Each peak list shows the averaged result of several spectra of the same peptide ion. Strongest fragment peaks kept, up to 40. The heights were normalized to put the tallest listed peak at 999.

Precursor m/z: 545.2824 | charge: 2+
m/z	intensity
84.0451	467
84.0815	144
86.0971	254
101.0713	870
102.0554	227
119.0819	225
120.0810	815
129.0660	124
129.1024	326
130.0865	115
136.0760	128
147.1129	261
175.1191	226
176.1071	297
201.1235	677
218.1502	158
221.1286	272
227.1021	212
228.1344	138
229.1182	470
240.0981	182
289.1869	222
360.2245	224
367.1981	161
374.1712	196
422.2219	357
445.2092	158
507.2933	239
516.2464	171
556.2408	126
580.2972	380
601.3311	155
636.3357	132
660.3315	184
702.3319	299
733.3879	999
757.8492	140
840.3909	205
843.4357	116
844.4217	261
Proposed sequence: VQ[Deamidated]QPEFAAAK, probability 0.99
Chemical formula: C49H76N12O16 | Share of listed intensity explained: 71% | From protein: Isocitrate lyase (aceA, P0A9G6) | Position in protein: 382-391 | Residues whose order the peaks leave open: V1-Q2
Ions assigned:
84.05  E-H2O immonium
84.08  K-NH3 immonium
101.07  Q immonium
102.06  E immonium
120.08  F immonium
129.10  y1-H2O
130.09  y1-NH3
147.11  y1
201.12  a2
218.15  y2
227.10  int(PE)
229.12  b2
289.19  y3
360.22  y4
367.20  y7++
374.17  int(PEF)
422.22  y8-H2O++
445.21  int(PEFA)
507.29  y5
516.25  int(PEFAA)
636.34  y6
733.39  y7
843.44  y8-H2O
844.42  y8-NH3

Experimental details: Sample organism: Escherichia coli. Fragmentation was done with HCD.